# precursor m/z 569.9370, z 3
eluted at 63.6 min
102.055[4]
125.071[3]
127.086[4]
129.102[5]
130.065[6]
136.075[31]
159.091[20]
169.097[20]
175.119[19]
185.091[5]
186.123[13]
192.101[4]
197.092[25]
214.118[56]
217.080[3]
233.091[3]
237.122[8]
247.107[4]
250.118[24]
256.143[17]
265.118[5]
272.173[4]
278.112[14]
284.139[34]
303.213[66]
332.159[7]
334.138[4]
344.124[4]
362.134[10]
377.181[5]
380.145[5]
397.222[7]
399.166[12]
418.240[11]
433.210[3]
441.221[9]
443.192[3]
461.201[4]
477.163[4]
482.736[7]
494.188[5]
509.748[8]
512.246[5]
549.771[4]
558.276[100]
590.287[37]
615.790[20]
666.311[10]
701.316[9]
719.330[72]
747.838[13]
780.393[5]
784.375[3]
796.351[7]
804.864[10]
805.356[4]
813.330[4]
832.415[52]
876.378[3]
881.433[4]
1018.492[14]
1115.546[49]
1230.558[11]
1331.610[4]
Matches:
1. VNYTDPWIEGDDKR [very strong, 99%]
Formula: C75H110N20O26
Error: -0.5 ppm
Intensity explained: 86%
Bonds covered: 12 of 13
Neutral mass: 1706.789 Da
Residues the ladder does not order: G10-D11
Peak annotations:
| m/z | ion |
|---|---|
| 102.055 | imm. E |
| 136.075 | imm. Y |
| 159.091 | imm. W |
| 175.119 | y1 |
| 186.123 | a2 |
| 197.092 | b2-NH3 |
| 214.118 | b2 |
| 217.080 | int(TD) |
| 237.122 | int(YT-CO) |
| 247.107 | int(YT-H2O) |
| 250.118 | int(NY-CO) |
| 256.143 | int(PW-CO) |
| 265.118 | int(YT) |
| 278.112 | int(NY) |
| 284.139 | int(PW) |
| 303.213 | y2 |
| 362.134 | int(YTD-H2O) |
| 377.181 | b3 |
| 380.145 | int(YTD) |
| 397.222 | int(PWI) |
| 399.166 | int(DPW) |
| 418.240 | y3 |
| 461.201 | b4-NH3 |
| 494.188 | int(NYTD) |
| 509.748 | y8^2 |
| 512.246 | int(DPWI) |
| 558.276 | y9^2 |
| 590.287 | y5 |
| 615.790 | y10^2 |
| 666.311 | y11^2 |
| 701.316 | y6-H2O |
| 719.330 | y6 |
| 747.838 | y12^2 |
| 796.351 | y13-NH3^2 |
| 804.864 | y13^2 |
| 832.415 | y7 |
| 876.378 | b7 |
| 1018.492 | y8 |
| 1115.546 | y9 |
| 1331.610 | y11 |

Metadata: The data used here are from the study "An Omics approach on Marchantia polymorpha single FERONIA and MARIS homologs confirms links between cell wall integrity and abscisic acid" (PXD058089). The sample was sourced from Marchantia polymorpha. Sample conditions: run type: fraction series; material: thallus with rhizoids; pooled conditions: Tak-1, Tak-2, Mpfer-1, Mpmri-1; extract: strong cation exchange fractionation; fraction: SCX fraction 7. Digestion protease: trypsin. Setup: Q Exactive Plus, HCD.